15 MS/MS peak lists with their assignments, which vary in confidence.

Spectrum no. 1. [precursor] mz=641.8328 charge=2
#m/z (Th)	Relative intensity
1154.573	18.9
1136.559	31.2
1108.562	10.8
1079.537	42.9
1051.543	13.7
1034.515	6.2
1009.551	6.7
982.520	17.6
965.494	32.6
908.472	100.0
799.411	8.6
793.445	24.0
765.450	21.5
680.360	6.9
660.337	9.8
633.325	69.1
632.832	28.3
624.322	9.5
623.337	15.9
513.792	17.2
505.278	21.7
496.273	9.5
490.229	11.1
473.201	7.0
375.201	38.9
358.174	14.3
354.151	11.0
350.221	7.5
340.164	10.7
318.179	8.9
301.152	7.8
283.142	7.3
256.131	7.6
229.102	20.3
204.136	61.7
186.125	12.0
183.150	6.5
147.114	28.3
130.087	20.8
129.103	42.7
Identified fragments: 147.114 y1, 204.136 y2, 318.179 y3, 375.201 y4, 490.229 y5, 660.337 y7, 513.792 y10++, 354.151 b3, 623.337 b5, 680.360 b6, 793.445 b7, 908.472 b8, 965.494 b9, 1079.537 b10, 1136.559 b11, 129.103 y1-H2O, 130.087 y1-NH3, 186.125 y2-H2O, 301.152 y3-NH3, 358.174 y4-NH3, 473.201 y5-NH3, 799.411 y8-NH3, 1009.551 y10-NH3, 505.278 y10-NH3++, 229.102 a2, 765.450 a7, 1051.543 a10, 1108.562 a11, 632.832 parent-H2O++, 633.325 parent-NH3++
Leading candidate: C[Pyro-carbamidomethyl]LPIRGIDGNGK
How sure: medium

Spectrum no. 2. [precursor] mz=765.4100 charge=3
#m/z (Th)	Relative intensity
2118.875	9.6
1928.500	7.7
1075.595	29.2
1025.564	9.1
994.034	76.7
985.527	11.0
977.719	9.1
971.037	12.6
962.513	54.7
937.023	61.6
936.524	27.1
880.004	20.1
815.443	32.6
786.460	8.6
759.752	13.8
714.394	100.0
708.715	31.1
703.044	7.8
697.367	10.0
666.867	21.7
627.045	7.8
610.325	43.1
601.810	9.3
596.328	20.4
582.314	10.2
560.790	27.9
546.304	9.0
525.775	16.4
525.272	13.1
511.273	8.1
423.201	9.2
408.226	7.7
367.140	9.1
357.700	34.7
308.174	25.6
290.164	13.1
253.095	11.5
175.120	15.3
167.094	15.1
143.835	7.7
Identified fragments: 175.120 y1, 546.304 y5, 714.394 y7, 357.700 y7++, 815.443 y8, 408.226 y8++, 962.513 y9, 1075.595 y10, 786.460 y14++, 936.524 y16++, 994.034 y17++, 708.715 y18+++, 308.174 b3, 423.201 b4, 560.790 b9++, 610.325 b10++, 666.867 b11++, 697.367 y7-NH3, 985.527 y17-NH3++, 290.164 b3-H2O, 601.810 b10-NH3++, 253.095 HN[Deamidated] internal, 367.140 HN[Deamidated]N internal
Leading candidate: LGHN[Deamidated]NWLRQVLFTPATQAAR
How sure: fairly high
Formula: C103H160N32O28; Stretches of unproven order: L1-G2, N5-W6, L7-Q9, P14-A15, T16-A19

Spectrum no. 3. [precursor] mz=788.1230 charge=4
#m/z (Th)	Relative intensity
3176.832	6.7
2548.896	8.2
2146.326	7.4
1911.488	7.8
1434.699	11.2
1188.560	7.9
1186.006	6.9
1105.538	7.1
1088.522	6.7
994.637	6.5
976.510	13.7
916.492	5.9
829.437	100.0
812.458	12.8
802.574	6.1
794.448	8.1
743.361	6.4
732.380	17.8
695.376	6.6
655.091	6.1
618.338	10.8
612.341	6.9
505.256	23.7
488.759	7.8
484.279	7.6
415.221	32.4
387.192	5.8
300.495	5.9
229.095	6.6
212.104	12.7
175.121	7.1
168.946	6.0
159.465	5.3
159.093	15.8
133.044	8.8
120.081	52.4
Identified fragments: 175.121 y1, 505.256 y4, 618.338 y5, 732.380 y6, 829.437 y7, 415.221 y7++, 976.510 y8, 488.759 y8++, 1105.538 y9, 1434.699 y12, 484.279 b5, 612.341 b6, 812.458 b8, 1188.560 b11, 1088.522 y9-NH3, 695.376 b7-H2O, 794.448 b8-H2O, 212.104 PN internal, 229.095 NN internal, 120.081 imm F, 133.044 imm C(cam), 159.093 imm W
Leading candidate: LPSSVQTVC[Carbamidomethyl]ESWNNINTNEFPNIGSWR
How sure: fairly high
Formula: C137H205N39O45S; Stretches of unproven order: L1-V5, T7-V8, C9-S11, W12-I15, N16-N18, G24-W26

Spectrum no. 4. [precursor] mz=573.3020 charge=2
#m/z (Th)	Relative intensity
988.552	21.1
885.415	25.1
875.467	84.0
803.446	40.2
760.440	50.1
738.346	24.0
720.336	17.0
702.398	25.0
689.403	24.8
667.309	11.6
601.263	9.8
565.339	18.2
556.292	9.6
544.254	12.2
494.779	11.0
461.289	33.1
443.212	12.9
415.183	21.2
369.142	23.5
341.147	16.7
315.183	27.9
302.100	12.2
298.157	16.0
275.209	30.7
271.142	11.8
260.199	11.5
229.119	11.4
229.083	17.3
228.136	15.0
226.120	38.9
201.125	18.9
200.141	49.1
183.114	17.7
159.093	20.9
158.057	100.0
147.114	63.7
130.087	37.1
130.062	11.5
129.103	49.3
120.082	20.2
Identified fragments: 147.114 y1, 275.209 y2, 461.289 y3, 689.403 y5, 760.440 y6, 875.467 y7, 988.552 y8, 494.779 y8++, 158.057 b1, 271.142 b2, 129.103 y1-H2O, 130.087 y1-NH3, 369.142 b3-NH3, 667.309 b6-H2O, 130.062 a1, 201.125 LD-CO internal, 229.119 LD internal, 302.100 DAD internal, 315.183 WK internal, 415.183 LDAD internal, 159.093 imm W
Leading candidate: [Carbamyl]-NLDADIWKK
How sure: fairly high
Formula: C51H80N14O16; Stretches of unproven order: D5-I6

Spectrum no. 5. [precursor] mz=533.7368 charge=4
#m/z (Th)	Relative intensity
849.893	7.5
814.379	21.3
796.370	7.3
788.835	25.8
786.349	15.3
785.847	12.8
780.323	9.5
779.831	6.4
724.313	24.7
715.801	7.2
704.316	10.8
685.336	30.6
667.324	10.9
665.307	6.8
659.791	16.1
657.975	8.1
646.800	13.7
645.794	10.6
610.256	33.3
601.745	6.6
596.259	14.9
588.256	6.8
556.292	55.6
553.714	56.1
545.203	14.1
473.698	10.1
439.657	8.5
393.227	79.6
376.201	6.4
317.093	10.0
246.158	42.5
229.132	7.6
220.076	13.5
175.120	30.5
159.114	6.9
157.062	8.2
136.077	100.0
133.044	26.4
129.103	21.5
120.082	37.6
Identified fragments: 175.120 y1, 246.158 y2, 393.227 y3, 556.292 y4, 685.336 y5, 814.379 y6, 646.800 y10++, 704.316 y11++, 785.847 y12++, 849.893 y13++, 657.975 y16+++, 553.714 b9++, 610.256 b10++, 659.791 b11++, 724.313 b12++, 788.835 b13++, 229.132 y2-NH3, 376.201 y3-NH3, 667.324 y5-H2O, 796.370 y6-H2O, 588.256 y9-H2O++, 317.093 b3-H2O, 545.203 b9-NH3++, 601.745 b10-NH3++, 715.801 b12-NH3++, 779.831 b13-H2O++, 780.323 b13-NH3++, 133.044 a1, 220.076 a2, 120.082 imm F, 136.077 imm Y, 786.349 y12++ isotope
Leading candidate: C[Carbamidomethyl]SSVKYDVEIVEEYFAR and a calcium ion in place of two protons (+37.947 Da), position not fixed by the fragments
How sure: fairly high

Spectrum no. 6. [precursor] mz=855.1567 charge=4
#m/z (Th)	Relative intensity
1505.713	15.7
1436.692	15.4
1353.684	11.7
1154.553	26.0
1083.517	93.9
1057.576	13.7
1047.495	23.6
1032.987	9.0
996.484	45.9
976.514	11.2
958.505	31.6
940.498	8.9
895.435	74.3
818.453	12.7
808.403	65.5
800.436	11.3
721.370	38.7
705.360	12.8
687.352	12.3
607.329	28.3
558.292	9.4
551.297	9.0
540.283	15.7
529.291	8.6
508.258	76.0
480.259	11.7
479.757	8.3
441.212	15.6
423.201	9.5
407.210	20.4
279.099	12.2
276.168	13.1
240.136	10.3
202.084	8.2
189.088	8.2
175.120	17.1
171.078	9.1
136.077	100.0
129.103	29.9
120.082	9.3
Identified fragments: 175.120 y1, 276.168 y2, 407.210 y3, 508.258 y4, 607.329 y5, 721.370 y6, 808.403 y7, 895.435 y8, 996.484 y9, 1083.517 y10, 1154.553 y11, 1436.692 y14, 1032.987 y19++, 558.292 b6, 705.360 b7, 818.453 b8, 976.514 b10, 1353.684 b13, 1505.713 y15-H3PO4, 240.136 b3-H2O, 441.212 b5-H2O, 540.283 b6-H2O, 687.352 b7-H2O, 800.436 b8-H2O, 958.505 b10-H2O, 1057.576 b11-H2O, 129.103 a2, 171.078 ST-H2O internal, 189.088 ST internal, 202.084 NS internal, 279.099 YD internal, 120.082 imm F, 136.077 imm Y
Leading candidate: VGTNSVFLGTVYDYGIKS[Phospho]PNAASTSSNVTMTR
How sure: low

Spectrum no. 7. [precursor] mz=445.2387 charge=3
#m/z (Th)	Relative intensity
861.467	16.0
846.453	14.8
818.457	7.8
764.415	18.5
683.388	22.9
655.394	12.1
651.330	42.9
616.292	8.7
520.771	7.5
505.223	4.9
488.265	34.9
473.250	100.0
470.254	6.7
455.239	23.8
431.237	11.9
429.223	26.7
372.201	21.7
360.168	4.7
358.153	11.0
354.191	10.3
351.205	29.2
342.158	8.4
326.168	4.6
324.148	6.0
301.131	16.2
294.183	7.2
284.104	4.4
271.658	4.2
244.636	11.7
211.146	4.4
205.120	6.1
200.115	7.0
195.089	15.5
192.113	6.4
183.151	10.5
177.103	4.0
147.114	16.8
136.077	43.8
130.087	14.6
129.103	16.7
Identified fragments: 147.114 y1, 294.183 y2, 351.205 y3, 488.265 y4, 244.636 y4++, 651.330 y5, 326.168 y5++, 764.415 y6, 861.467 y7, 431.237 y7++, 200.115 b1, 372.201 b3, 473.250 b4, 683.388 b6, 846.453 b7, 520.771 b9++, 129.103 y1-H2O, 130.087 y1-NH3, 470.254 y4-H2O, 354.191 b3-H2O, 455.239 b4-H2O, 655.394 a6, 818.457 a7, 183.151 PL-CO internal, 195.089 HG internal, 211.146 PL internal, 301.131 YH internal, 342.158 HGF internal, 358.153 YHG internal, 505.223 YHGF internal, 136.077 imm Y
Leading candidate: [Carbamyl]-RATTPLYHGFK
How sure: fairly high
Formula: C61H92N18O16; Stretches of unproven order: A2-T3

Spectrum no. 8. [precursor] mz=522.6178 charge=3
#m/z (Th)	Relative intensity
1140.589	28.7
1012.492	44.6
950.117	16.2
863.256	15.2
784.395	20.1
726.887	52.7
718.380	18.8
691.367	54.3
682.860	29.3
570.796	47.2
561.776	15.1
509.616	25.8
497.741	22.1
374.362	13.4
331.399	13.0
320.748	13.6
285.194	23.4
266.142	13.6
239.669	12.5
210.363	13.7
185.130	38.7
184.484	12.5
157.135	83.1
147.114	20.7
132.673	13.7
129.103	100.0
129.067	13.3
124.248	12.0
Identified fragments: 147.114 y1, 784.395 y7, 1012.492 y9, 1140.589 y10, 570.796 y10++, 691.367 y13++, 726.887 y14++, 185.130 b2, 129.103 y1-H2O, 497.741 y9-H2O++, 682.860 y13-NH3++, 718.380 y14-NH3++, 157.135 a2, 129.067 AG internal
Leading candidate: IAAGIKNNSN[Deamidated]GHQLK
How sure: medium

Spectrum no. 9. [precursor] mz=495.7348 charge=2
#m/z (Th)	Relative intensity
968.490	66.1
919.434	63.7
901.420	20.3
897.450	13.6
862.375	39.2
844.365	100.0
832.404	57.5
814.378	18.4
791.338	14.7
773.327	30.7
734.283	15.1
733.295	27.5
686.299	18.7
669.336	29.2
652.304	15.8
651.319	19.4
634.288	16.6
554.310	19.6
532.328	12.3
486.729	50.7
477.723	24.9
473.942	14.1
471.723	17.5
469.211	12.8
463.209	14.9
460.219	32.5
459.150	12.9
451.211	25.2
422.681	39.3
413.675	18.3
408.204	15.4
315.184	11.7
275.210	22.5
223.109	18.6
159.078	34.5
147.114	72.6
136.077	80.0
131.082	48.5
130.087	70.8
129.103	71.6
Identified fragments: 147.114 y1, 275.210 y2, 532.328 y4, 669.336 y5, 832.404 y6, 919.434 y7, 460.219 y7++, 159.078 b2, 459.150 b4, 844.365 b7, 129.103 y1-H2O, 130.087 y1-NH3, 652.304 y5-NH3, 901.420 y7-H2O, 451.211 y7-H2O++, 131.082 a2, 486.729 parent-H2O++, 315.184 WK internal, 136.077 imm Y
Leading candidate: ASYDAWKK + a sodium ion in place of a proton (+21.982 Da) (site open)
How sure: fairly high

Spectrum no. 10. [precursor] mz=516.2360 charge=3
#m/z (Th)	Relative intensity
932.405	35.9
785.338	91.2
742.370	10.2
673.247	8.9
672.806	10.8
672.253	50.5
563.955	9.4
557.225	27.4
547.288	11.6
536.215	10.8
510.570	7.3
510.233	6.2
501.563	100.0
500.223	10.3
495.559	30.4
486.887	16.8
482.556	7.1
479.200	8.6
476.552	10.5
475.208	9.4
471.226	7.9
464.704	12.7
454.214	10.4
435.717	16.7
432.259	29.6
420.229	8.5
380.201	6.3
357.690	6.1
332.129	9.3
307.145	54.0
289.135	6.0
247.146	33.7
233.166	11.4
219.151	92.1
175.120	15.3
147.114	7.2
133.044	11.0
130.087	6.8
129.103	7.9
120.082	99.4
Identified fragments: 175.120 y1, 432.259 y4, 547.288 y5, 672.806 y11++, 482.556 y12+++, 510.233 parent-H2O+++, 133.044 imm C(cam), 510.570 parent-H2O+++ isotope
Leading candidate: TTMILLC[Carbamidomethyl]EDGSLR with a calcium ion in place of two protons (+37.947 Da) (unlocalised)
How sure: low

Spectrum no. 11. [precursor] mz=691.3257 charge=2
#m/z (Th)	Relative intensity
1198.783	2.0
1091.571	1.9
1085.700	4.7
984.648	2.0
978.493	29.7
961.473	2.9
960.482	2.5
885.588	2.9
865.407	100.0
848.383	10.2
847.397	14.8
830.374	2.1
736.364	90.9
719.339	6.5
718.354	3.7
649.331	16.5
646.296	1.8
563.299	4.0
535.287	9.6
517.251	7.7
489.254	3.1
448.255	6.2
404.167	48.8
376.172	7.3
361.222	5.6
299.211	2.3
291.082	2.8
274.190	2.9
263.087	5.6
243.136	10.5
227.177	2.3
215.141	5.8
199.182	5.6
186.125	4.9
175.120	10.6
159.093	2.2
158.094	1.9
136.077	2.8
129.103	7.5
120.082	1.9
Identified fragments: 175.120 y1, 274.190 y2, 361.222 y3, 448.255 y4, 535.287 y5, 649.331 y6, 736.364 y7, 865.407 y8, 978.493 y9, 1091.571 y10, 291.082 b2, 404.167 b3, 517.251 b4, 646.296 b5, 158.094 y1-NH3, 718.354 y7-H2O, 719.339 y7-NH3, 847.397 y8-H2O, 848.383 y8-NH3, 960.482 y9-H2O, 961.473 y9-NH3, 263.087 a2, 376.172 a3, 489.254 a4, 199.182 LL-CO internal, 215.141 LE-CO internal, 227.177 LL internal, 243.136 LE internal, 120.082 imm F
Leading candidate: C[Pyro-carbamidomethyl]FLLESNSSSVR
How sure: medium

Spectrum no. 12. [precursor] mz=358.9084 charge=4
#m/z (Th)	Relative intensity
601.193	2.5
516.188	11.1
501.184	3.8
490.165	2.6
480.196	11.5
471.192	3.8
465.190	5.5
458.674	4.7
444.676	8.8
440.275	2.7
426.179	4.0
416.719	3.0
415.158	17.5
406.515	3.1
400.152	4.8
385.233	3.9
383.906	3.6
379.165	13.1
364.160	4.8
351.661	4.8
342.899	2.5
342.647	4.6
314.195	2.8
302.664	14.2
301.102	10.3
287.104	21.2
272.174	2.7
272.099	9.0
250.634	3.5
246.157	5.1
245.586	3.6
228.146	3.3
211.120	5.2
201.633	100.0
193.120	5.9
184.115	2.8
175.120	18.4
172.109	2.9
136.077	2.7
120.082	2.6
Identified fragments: 175.120 y1, 201.633 y3++, 302.664 y5++, 416.719 y7++, 406.515 y10+++, 601.193 b5, 314.195 y2-NH3, 385.233 y3-NH3, 193.120 y3-NH3++, 250.634 y4-NH3++, 351.661 y6-NH3++, 228.146 AR internal, 120.082 imm F
Leading candidate: SQAFELDSDARR, carrying a calcium ion in place of two protons (+37.947 Da) at an undetermined site
How sure: low

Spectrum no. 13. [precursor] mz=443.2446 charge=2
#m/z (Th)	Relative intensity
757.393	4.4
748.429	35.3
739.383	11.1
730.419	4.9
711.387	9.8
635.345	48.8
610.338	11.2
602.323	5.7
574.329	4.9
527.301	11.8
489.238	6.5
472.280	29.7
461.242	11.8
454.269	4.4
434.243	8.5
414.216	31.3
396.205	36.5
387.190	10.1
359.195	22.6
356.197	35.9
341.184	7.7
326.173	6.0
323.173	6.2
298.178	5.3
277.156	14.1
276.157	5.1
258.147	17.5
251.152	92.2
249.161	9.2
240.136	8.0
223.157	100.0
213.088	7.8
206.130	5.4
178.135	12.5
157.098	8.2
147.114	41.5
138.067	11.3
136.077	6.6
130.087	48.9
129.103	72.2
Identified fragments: 147.114 y1, 276.157 y2, 359.195 y3, 472.280 y4, 635.345 y5, 748.429 y6, 251.152 b2, 414.216 b3, 527.301 b4, 610.338 b5, 739.383 b6, 129.103 y1-H2O, 130.087 y1-NH3, 258.147 y2-H2O, 341.184 y3-H2O, 454.269 y4-H2O, 730.419 y6-H2O, 396.205 b3-H2O, 223.157 a2, 711.387 a6, 434.243 parent-H2O++, 213.088 T[Dehydrated]E internal, 249.161 LY-CO internal, 277.156 LY internal, 326.173 LT[Dehydrated]E internal, 489.238 YLT[Dehydrated]E internal, 136.077 imm Y
Leading candidate: HLYLT[Dehydrated]EK
How sure: medium
Also possible: HLYLTE[Dehydrated]K [very low]
Localization is not certain.

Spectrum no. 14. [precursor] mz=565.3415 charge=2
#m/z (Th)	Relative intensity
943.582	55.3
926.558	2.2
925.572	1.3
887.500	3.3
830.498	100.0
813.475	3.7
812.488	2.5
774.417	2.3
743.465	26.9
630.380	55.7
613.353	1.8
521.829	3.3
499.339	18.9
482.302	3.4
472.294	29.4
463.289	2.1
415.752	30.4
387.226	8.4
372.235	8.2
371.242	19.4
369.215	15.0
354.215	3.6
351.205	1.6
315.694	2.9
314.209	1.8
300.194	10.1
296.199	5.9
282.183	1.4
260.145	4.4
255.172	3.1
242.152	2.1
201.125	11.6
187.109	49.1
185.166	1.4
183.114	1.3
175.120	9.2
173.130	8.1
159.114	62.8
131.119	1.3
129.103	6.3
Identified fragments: 175.120 y1, 371.242 y3, 499.339 y4, 630.380 y5, 315.694 y5++, 743.465 y6, 372.235 y6++, 830.498 y7, 415.752 y7++, 943.582 y8, 472.294 y8++, 521.829 y9++, 187.109 b2, 300.194 b3, 387.226 b4, 354.215 y3-NH3, 613.353 y5-NH3, 812.488 y7-H2O, 813.475 y7-NH3, 925.572 y8-H2O, 926.558 y8-NH3, 463.289 y8-H2O++, 282.183 b3-H2O, 369.215 b4-H2O, 482.302 b5-H2O, 159.114 a2, 173.130 IS-CO internal, 183.114 IS-H2O internal, 201.125 IS internal, 260.145 MK internal, 296.199 ISI-H2O internal, 314.209 ISI internal
Leading candidate: SVISIMKPVR
How sure: high
Formula: C50H92N14O13S; Stretches of unproven order: P8-V9

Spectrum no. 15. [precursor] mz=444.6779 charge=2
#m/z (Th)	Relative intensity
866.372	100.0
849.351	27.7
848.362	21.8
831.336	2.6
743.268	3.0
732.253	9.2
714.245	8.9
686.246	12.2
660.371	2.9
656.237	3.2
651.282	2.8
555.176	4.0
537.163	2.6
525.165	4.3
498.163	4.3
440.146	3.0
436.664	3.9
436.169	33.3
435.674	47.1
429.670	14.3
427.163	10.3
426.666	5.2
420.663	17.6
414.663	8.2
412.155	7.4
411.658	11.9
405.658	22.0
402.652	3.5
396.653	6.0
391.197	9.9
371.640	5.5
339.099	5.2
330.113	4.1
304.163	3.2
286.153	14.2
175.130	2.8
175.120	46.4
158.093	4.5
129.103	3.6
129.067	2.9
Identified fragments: 175.120 y1, 304.163 y2, 391.197 y3, 498.163 b4, 714.245 b6, 158.093 y1-NH3, 286.153 y2-H2O, 656.237 y5-NH3, 743.268 y6-NH3, 330.113 b3-NH3, 686.246 a6, 435.674 parent-H2O++, 436.169 parent-NH3++
Leading candidate: QSMESER and a sodium ion in place of a proton (+21.982 Da), position not fixed by the fragments
How sure: fairly high

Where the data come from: The protease used was trypsin. Fragmentation: HCD; instrument: Orbitrap Exploris 480.